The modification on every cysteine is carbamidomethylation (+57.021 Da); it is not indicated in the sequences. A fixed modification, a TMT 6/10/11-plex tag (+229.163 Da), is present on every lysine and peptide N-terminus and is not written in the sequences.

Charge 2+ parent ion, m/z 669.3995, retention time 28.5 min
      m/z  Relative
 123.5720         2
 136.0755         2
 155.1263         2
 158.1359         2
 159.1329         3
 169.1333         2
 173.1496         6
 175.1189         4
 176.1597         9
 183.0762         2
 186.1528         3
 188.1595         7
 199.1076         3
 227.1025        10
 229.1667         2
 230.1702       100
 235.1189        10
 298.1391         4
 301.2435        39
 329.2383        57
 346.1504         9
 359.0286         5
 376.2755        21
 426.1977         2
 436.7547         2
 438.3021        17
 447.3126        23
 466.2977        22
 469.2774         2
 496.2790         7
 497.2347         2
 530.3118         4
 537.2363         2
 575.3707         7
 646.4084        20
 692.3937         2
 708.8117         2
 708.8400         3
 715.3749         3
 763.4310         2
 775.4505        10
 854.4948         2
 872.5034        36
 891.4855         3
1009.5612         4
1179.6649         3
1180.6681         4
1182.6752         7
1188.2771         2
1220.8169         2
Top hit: VHPEAQAK (0.99)
Modifications: only the fixed ones | Calculated mass: 1336.7869 Da | Mass error: -1.8 ppm | Bonds covered: 7 of 7 | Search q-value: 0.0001 | Source protein: Proteasome activator complex subunit 1 (Psme1, P97371) | Position in protein: 6-13 | Taxon: Mus musculus
Peak identities: tag ion at 230.1702; b1+ at 329.2383; a1+ at 301.2435; y6+ at 872.5034; y2+ at 447.3126; b2+ at 466.2977; y1+ at 376.2755; y4+ at 646.4084; a2+ at 438.3021; int(PE) at 227.1025; int(HP) at 235.1189; y5+ at 775.4505; y3+ at 575.3707; y7-H2O++ at 496.2790; int(PEA) at 298.1391; y7+ at 1009.5612; int(PE-CO) at 199.1076; b6+ at 891.4855; b4+ at 692.3937; b5+ at 763.4310; y6++ at 436.7547; y6-H2O+ at 854.4948; int(PEAQA) at 497.2347; int(PEAQ) at 426.1977

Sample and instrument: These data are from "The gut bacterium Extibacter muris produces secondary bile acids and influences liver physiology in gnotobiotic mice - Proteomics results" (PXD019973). The sample was taken from Mus musculus. Conditions of this sample: material: liver. Peptides were produced with trypsin as the protease. Instrument | Q Exactive HF.